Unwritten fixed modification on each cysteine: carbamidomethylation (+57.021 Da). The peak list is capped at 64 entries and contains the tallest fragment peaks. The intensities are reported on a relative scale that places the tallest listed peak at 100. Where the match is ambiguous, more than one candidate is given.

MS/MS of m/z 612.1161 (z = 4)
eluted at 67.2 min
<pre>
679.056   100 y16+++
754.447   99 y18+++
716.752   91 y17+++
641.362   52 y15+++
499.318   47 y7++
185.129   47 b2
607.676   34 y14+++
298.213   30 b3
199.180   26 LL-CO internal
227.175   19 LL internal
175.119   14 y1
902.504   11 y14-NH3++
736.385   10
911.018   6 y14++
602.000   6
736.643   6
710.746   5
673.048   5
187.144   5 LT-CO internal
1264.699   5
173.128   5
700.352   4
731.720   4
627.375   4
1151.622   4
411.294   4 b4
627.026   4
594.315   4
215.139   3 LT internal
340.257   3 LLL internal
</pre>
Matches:
  ALLLLTPTARPWDITRPLK(gg)R, strong, 90%
Calculated mass: 2444.4380 Da; Precursor error: -1.1 ppm; Cleavages seen: 7 of 19; Protein: Growth/differentiation factor 15 (Gdf15, Q9Z0J7); Position in protein: 124-143; Taxon: Mus musculus; Stretches of unproven order: A1-L2, P7-D13, I14-K19

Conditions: Origin (species): Mus musculus. Digest: trypsin. Instrument: Q Exactive, HCD.